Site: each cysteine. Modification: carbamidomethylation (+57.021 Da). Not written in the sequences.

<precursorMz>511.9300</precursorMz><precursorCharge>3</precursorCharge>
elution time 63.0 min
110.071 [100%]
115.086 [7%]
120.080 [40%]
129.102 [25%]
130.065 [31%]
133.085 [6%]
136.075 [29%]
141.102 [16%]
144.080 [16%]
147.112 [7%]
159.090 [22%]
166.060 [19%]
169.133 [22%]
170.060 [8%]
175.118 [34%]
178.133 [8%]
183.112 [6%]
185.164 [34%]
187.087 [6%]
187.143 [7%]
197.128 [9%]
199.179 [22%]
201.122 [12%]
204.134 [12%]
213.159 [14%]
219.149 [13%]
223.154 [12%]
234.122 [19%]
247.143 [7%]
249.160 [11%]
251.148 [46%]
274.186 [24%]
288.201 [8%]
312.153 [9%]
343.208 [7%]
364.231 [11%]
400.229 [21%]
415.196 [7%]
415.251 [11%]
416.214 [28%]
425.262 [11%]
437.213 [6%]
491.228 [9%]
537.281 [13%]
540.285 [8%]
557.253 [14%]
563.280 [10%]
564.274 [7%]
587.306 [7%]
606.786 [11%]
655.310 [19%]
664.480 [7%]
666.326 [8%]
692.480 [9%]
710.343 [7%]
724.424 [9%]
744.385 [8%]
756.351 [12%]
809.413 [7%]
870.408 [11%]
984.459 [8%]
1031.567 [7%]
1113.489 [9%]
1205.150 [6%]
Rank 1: LHLWDITDDHIR
Certainty: high
Runners-up: none close
Elemental formula: C69H104N20O20 | Intensity explained: 31% | Backbone bonds with an ion: 9 of 11 | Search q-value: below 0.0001
Peak assignments: y(1) +R 175.12; y(2) +I 288.20; y(3) +H 425.26; y(4) +D 540.29; y(5) +D 655.31; y(6) +T 756.35; y(8) +DI 984.46; b(2) +LH 251.15; b(3) +L 364.23; a(2) 223.15; int LWD 415.20; immonium H 110.07; immonium W 159.09
Another precursor seems to contribute: VIVFFPDGK [z=2] - y(1) 147.11; y(2) 204.13; b(2) 213.16; y(4) 416.21; y(5) 563.28; y(6) 710.34; y(7) 809.41

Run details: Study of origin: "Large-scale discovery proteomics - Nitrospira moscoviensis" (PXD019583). The sample is from Nitrospira moscoviensis. Sample details: run type: fraction series; strain: M-1; genome: NZ_CP011801.1; material: cells; medium: NOB mineral salts medium with nitrite; setting: membrane bioreactor, steady state; extract: soluble protein fraction, high pH reversed-phase fractionated; fraction: high pH fraction 6. The protease here was trypsin. Mass spectrometer: Q Exactive.